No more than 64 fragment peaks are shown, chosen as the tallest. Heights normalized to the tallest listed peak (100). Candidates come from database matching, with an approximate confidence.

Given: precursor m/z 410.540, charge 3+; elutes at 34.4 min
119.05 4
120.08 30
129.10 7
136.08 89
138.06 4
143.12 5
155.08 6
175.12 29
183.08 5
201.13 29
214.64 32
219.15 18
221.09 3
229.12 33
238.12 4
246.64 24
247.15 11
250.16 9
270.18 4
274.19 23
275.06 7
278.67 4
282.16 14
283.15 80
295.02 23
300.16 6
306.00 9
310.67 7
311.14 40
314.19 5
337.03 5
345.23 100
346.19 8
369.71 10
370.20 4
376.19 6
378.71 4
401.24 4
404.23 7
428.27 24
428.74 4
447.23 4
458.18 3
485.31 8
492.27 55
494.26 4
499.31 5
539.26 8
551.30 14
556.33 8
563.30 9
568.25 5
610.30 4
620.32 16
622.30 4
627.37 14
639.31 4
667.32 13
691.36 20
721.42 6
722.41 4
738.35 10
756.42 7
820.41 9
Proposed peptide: YFVEAGAM(ox)AVR [0.99]
Monoisotopic mass: 1228.5910 Da
Backbone bonds with an ion: 9 of 10
Protein match: T-complex protein 1 subunit alpha (TCP1, P17987)
Position in protein: 299-309
Precursor neutral mass: 1228.598 Da
Order not fixed by the main ion series: Y1-F2
Assignments: y1 +R = 175.12 | y2 +V = 274.19 | y3 +A = 345.23 | y4 +M(ox) = 492.27 | y4++ = 246.64 | y5 +A = 563.30 | y5++ = 282.16 | y6 +G = 620.32 | y6++ = 310.67 | y7 +A = 691.36 | y7++ = 346.19 | y8 +E = 820.41 | b2 +YF = 311.14 | b4 +VE = 539.26 | b5 +A = 610.30 | b6 +G = 667.32 | b7 +A = 738.35 | y4-CH4SO = 428.27 | y4-CH4SO++ = 214.64 | y4-NH3++ = 238.12 | y5-CH4SO = 499.31 | y5-CH4SO++ = 250.16 | y6-CH4SO = 556.33 | y6-CH4SO++ = 278.67 | y7-CH4SO = 627.37 | y7-CH4SO++ = 314.19 | a2 = 283.15 | internal VE-CO = 201.13 | internal FV-CO = 219.15 | internal VE = 229.12 | internal FV = 247.15 | internal VEA = 300.16 | internal FVE = 376.19 | internal FVEA = 447.23 | F immonium = 120.08 | Y immonium = 136.08

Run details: Organism of origin: Homo sapiens. The digest was prepared with trypsin. Fragmentation used: HCD.